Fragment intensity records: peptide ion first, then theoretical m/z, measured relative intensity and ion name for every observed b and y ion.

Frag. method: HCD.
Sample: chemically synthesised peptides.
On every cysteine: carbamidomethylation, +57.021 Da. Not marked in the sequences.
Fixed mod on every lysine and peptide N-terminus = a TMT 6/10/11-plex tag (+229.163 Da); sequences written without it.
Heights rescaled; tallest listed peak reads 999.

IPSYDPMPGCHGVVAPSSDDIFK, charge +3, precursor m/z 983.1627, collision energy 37
343.254 [979] [b1],
376.276 [539] [y1],
440.307 [20] [b2],
523.344 [340] [y2],
527.339 [50] [b3],
636.428 [330] [y3],
690.402 [40] [b4],
742.847 [130] [b11^2],
751.455 [250] [y4],
771.358 [410] [b12^2],
805.429 [999] [b5],
820.892 [200] [b13^2],
866.482 [80] [y5],
870.426 [80] [b14^2],
902.482 [50] [b6],
905.945 [40] [b15^2],
953.514 [80] [y6],
957.983 [140] [y16^2],
1033.523 [480] [b7],
1040.546 [80] [y7],
1072.029 [50] [y18^2],
1137.599 [619] [y8],
1187.597 [50] [b9],
1208.636 [260] [y9],
1307.704 [160] [y10],
1347.627 [70] [b10],
1463.794 [60] [y12]

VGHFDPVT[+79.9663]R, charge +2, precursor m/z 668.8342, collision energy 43
175.119 [500] [y1],
329.239 [460] [b1],
386.260 [440] [b2],
393.211 [430] [b5^2],
523.319 [569] [b3],
670.387 [200] [b4],
785.414 [999] [b5],
981.536 [20] [b7]

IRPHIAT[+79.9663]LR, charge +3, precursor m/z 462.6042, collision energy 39
175.119 [999] [y1],
250.181 [100] [b2^2],
288.203 [290] [y2],
343.254 [90] [b1],
367.237 [200] [b4^2],
423.779 [150] [b5^2],
459.298 [220] [b6^2],
499.355 [60] [b2],
733.467 [30] [b4]

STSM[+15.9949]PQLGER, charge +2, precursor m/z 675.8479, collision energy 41
175.119 [999] [y1],
304.162 [50] [y2],
317.202 [260] [b1],
361.183 [110] [y3],
418.250 [190] [b2],
474.267 [120] [y4],
505.282 [390] [b3],
602.326 [30] [y5],
652.317 [250] [b4],
699.378 [430] [y6],
877.429 [50] [b6],
933.446 [30] [y8],
1034.494 [30] [y9]

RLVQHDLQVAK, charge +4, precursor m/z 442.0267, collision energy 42
193.639 [10] [b1^2],
288.519 [40] [b5^3],
299.716 [10] [b3^2],
326.861 [150] [b6^3],
363.745 [170] [b4^2],
364.556 [10] [b7^3],
376.276 [280] [y1],
386.271 [20] [b1],
432.274 [160] [b5^2],
447.313 [450] [y2],
489.788 [999] [b6^2],
546.330 [40] [b7^2],
546.381 [80] [y3],
598.424 [20] [b3],
610.359 [30] [b8^2],
726.482 [60] [b4],
978.568 [10] [b6]

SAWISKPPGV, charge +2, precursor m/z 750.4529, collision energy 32
272.160 [110] [y3],
317.202 [160] [b1],
369.213 [919] [y4],
388.239 [240] [b2],
566.350 [999] [b6^2],
574.319 [290] [b3],
614.876 [170] [b7^2],
687.403 [250] [b4],
691.913 [190] [b9^2],
726.471 [130] [y5],
774.435 [130] [b5],
813.503 [220] [y6],
926.587 [130] [y7],
1112.667 [90] [y8],
1131.693 [220] [b6],
1183.704 [40] [y9]

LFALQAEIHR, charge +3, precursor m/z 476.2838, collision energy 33
156.593 [10] [y2^2],
175.119 [160] [y1],
213.135 [20] [y3^2],
312.178 [120] [y2],
313.174 [40] [y5^2],
343.254 [110] [b1],
425.262 [180] [y3],
490.323 [330] [b2],
554.305 [220] [y4],
561.360 [999] [b3],
625.342 [480] [y5],
674.444 [340] [b4],
753.400 [170] [y6],
802.502 [50] [b5],
866.484 [10] [y7],
873.540 [20] [b6],
1002.582 [20] [b7]

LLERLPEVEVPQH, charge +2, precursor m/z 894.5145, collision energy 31
156.077 [889] [y1],
284.135 [60] [y2],
343.254 [60] [b1],
381.188 [999] [y3],
456.338 [30] [b2],
480.257 [100] [y4],
540.834 [50] [b7^2],
585.381 [40] [b3],
590.369 [30] [b8^2],
609.299 [10] [y5],
654.890 [410] [b9^2],
704.424 [270] [b10^2],
708.367 [20] [y6],
741.482 [60] [b4],
752.950 [120] [b11^2],
816.980 [220] [b12^2],
854.566 [40] [b5],
934.463 [20] [y8],
1080.661 [70] [b7],
1179.730 [40] [b8],
1203.648 [20] [y10],
1308.772 [450] [b9],
1407.841 [320] [b10],
1445.775 [20] [y12],
1632.952 [100] [b12]

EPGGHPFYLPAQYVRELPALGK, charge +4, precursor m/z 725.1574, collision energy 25
354.187 [143] [b5^2],
476.248 [143] [b7^2],
557.780 [285] [b8^2],
614.322 [428] [b9^2],
707.367 [571] [b5],
714.471 [143] [y5],
728.719 [143] [b17^3],
731.087 [285] [y17^3],
835.993 [999] [y13^2],
892.535 [143] [y14^2],
974.067 [285] [y15^2],
1096.127 [143] [y17^2]

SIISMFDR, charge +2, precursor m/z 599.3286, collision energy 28
175.119 [999] [y1],
290.146 [20] [y2],
317.202 [120] [b1],
430.286 [100] [b2],
543.370 [130] [b3],
568.255 [20] [y4],
630.402 [120] [b4],
655.287 [50] [y5],
761.443 [100] [b5],
768.371 [50] [y6],
881.455 [50] [y7],
908.511 [60] [b6],
1023.538 [380] [b7]

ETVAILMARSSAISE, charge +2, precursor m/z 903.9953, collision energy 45
148.060 [70] [y1],
235.092 [110] [y2],
359.213 [639] [b1],
460.260 [519] [b2],
559.329 [430] [b3],
630.366 [999] [b4],
743.450 [789] [b5],
749.379 [60] [y7],
820.416 [50] [y8],
856.534 [420] [b6],
951.456 [30] [y9],
987.575 [70] [b7],
1064.541 [70] [y10],
1177.625 [30] [y11],
1248.662 [60] [y12],
1448.778 [40] [y14]